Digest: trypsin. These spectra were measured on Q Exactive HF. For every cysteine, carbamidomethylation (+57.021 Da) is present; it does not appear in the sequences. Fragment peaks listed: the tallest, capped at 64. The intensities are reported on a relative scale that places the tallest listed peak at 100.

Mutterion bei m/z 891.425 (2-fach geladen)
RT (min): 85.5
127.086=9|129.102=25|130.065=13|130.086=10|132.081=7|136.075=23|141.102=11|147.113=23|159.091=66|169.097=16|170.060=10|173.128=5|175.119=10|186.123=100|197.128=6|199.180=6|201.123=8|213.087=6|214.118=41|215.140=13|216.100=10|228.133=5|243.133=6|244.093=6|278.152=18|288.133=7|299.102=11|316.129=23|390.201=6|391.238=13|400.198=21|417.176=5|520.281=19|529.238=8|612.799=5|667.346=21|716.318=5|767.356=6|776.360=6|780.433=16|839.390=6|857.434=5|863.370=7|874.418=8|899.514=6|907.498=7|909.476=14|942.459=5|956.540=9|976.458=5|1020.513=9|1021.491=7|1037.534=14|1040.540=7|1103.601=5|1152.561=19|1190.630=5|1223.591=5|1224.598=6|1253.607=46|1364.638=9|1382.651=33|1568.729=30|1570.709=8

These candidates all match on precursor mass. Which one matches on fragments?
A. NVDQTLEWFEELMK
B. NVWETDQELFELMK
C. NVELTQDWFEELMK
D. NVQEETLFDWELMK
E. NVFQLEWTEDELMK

Candidate B. b and y ions matched to peaks: 8 for A, 15 for B, 6 for C, 6 for D and 6 for E.

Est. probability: 99%
Ion assignments:
y(1)	147.113
y(2)	278.152
y(3)	391.238
y(4)	520.281
y(5)	667.346
y(6)	780.433
y(7)	909.476
y(8)	1037.534
y(9)	1152.561
y(10)	1253.607
y(11)	1382.651
y(12)	1568.729
b(2)	214.118
b(3)	400.198
b(4)	529.238
y(1)-H2O	129.102
y(1)-NH3	130.086
y(8)-NH3	1020.513
y(11)-H2O	1364.638
y(12)-NH3^2	776.360
a(2)	186.123
internal EL-CO	215.140
internal EL	243.133
internal DQ	244.093
internal WE-CO	288.133
internal WE	316.129
internal ELF	390.201
internal WET	417.176
imm. W	159.091